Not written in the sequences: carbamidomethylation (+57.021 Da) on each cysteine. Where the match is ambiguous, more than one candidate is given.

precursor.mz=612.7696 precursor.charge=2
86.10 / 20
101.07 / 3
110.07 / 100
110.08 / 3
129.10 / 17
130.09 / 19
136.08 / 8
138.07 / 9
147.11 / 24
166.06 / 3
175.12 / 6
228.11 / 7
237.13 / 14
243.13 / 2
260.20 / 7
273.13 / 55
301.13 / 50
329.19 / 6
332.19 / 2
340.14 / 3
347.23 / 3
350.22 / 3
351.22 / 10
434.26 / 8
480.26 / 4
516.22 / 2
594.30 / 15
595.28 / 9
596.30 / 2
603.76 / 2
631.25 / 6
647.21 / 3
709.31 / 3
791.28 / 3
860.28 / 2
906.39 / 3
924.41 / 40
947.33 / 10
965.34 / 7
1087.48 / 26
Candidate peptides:
* HYSQDCSSIK | 99%
Precursor error: +0.5 ppm | Share of listed intensity explained: 83% | Backbone bonds with an ion: 8 of 9 | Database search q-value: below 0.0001 | Species: Mus musculus | Precursor neutral mass: 1223.525 Da
Fragment assignments: 86.10 (imm. L/I), 101.07 (imm. Q), 110.07 (imm. H), 129.10 (y1-H2O), 130.09 (y1-NH3), 136.08 (imm. Y), 147.11 (y1), 260.20 (y2), 273.13 (a2), 301.13 (b2), 347.23 (y3), 434.26 (y4), 516.22 (b4), 594.30 (y5), 603.76 (precursor-H2O^2), 631.25 (b5), 709.31 (y6), 791.28 (b6), 906.39 (y8-H2O), 924.41 (y8), 947.33 (b8-H2O), 965.34 (b8), 1087.48 (y9)

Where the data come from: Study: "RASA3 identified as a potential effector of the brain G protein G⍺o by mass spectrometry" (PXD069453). Sample organism: Mus musculus. Sample details: material: whole brain lysate immunoprecipitate; treatment: anti-Gαo IP, GTPγS; dose: 100 µM nucleotide; extract: gel plug in-gel tryptic digest. Enzyme: trypsin. The instrument was Q Exactive Plus.